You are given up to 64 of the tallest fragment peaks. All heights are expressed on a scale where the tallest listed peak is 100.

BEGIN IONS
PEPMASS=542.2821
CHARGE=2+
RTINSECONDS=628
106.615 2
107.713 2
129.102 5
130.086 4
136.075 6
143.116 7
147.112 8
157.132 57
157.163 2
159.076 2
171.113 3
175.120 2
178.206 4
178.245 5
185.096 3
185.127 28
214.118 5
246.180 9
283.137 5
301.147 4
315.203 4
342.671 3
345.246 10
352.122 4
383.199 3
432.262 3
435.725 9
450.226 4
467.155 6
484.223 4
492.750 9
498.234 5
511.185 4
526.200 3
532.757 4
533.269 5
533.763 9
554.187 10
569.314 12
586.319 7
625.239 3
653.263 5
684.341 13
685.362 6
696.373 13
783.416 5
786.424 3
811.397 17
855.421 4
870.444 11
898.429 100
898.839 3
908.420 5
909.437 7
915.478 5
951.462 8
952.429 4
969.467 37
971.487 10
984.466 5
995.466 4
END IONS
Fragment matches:
y1: 175.120
y4: 432.262
y5: 569.314
y6: 684.341
y6 2+: 342.671
y7: 783.416
y8: 870.444
y8 2+: 435.725
y9: 984.466
y9 2+: 492.750
b2: 214.118
b3: 301.147
b9: 909.437
b3-H2O: 283.137
b4-NH3: 383.199
precursor-H2O 2+: 533.269
precursor-NH3 2+: 533.763
Sequence: VNSVDHSIGR, probability 99%
PTMs: none | Formula: C44H74N16O16 | Calculated monoisotopic mass: 1082.5469 Da | Error: +2.6 ppm | Explained intensity: 20% | Bond coverage: 7 of 9 | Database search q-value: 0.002 | Source protein: Photosystem I reaction center subunit II (psaD, M9PRS0) | Protein positions: 116-125 | Cleavage: one end was not made by the enzyme

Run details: The sample was obtained from Pyropia haitanensis. The study asks how the intertidal red alga Neoporphyra haitanensis responds at the protein level to desiccation and rehydration cycling. Thalli were air-dried to set relative water contents and then rehydrated. These runs compare fully hydrated thalli with thalli dried to 5% relative water content, using label-free proteomics. Recorded for this sample: material: thalli; treatment: desiccation to 5% relative water content. Digestion: trypsin. Spectra from Orbitrap Fusion Lumos, fragmentation method HCD.